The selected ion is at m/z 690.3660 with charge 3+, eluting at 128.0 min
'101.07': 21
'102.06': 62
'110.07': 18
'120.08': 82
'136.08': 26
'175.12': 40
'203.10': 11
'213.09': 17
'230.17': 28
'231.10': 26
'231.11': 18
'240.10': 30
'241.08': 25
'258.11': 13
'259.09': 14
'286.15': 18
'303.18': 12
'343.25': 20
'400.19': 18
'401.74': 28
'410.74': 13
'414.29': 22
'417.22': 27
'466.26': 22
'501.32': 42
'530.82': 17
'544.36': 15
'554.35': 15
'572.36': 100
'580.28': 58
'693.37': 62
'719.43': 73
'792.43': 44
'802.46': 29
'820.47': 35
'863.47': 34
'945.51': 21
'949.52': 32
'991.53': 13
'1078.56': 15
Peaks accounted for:
175.12 y1
303.18 y2
417.22 y3
580.28 y4
693.37 y5
792.43 y6
863.47 y7
991.53 y8
343.25 b1
414.29 b2
501.32 b3
572.36 b4
719.43 b5
820.47 b6
949.52 b7
1078.56 b8
286.15 y2-NH3
400.19 y3-NH3
554.35 b4-H2O
802.46 b6-H2O
544.36 a4
203.10 internal TE-CO
213.09 internal TE-H2O
231.10 internal TE
240.10 internal EQ-H2O
241.08 internal EE-H2O
258.11 internal EQ
259.09 internal EE
101.07 immonium Q
102.06 immonium E
120.08 immonium F
136.08 immonium Y
230.17 tag ion
Assignment: (tmt)-LASAFTEEQAVLYNQR (confident)
Mass error: -1.5 ppm
Explained intensity: 89%
Bonds covered: 15 of 15
From protein: Signal recognition particle subunit SRP68 (Srp68, Q8BMA6)
Organism: Mus musculus
Neutral mass: 2068.076 Da
Residues the ladder does not order: none

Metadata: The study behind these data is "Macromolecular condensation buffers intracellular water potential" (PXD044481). The sample under study is from Mus musculus. The sample: material: primary lung fibroblasts; tmt channels: control, hypoosmotic, hyperosmotic, low temperature, high temperature (duplicates) mixed in one run. Enzymatic digestion was performed using trypsin. Measured on Q Exactive (HCD).